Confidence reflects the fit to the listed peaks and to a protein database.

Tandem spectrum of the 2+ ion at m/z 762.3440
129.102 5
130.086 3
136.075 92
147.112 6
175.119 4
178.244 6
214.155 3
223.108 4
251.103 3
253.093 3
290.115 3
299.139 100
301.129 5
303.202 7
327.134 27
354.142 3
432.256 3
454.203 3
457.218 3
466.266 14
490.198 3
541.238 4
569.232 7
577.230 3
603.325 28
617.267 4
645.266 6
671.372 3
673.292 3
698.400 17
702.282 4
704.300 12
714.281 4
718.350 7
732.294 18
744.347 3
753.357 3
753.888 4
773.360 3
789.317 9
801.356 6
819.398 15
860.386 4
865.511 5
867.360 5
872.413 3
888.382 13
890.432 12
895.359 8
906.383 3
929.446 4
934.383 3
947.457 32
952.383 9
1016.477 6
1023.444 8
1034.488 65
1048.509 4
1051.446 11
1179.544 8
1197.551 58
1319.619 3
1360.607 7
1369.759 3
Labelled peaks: 129.102 is y1-H2O, 130.086 is y1-NH3, 136.075 is imm(Y), 147.112 is y1, 223.108 is YS-CO internal, 251.103 is YS internal, 253.093 is DH internal, 299.139 is a2, 301.129 is HY internal, 303.202 is y3, 327.134 is b2, 354.142 is TDH internal, 457.218 is HYGV internal, 466.266 is y4, 490.198 is b3, 577.230 is b4, 603.325 is y5, 718.350 is y6, 819.398 is y7, 890.432 is y8, 929.446 is y9-H2O, 947.457 is y9, 1016.477 is y10-H2O, 1034.488 is y10, 1179.544 is y11-H2O, 1197.551 is y11, 1360.607 is y12
Assignment: YYYSGATDHYGVK 99%
Modifications: none
Mass error: +0.4 ppm
Bond coverage: 11 of 12
Order not shown by the fragments: G11-V12

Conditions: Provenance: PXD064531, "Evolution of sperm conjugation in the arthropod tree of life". The study traces how sperm conjugation evolved across arthropods and uses comparative proteomics of spermatostyles (sperm conjugate structures) from true bugs to test for molecular convergence with beetles. Spermatostyles pooled from several males were prepared in two replicate samples per species, each split into four gel slices. Experimental condition: organism: Cuerna striata; material: spermatostyles (pooled from several males); extract: SDS-PAGE gel slice, in-gel tryptic digest; fraction: gel slice 2. The sample was digested using trypsin. The data come from Orbitrap Fusion Lumos.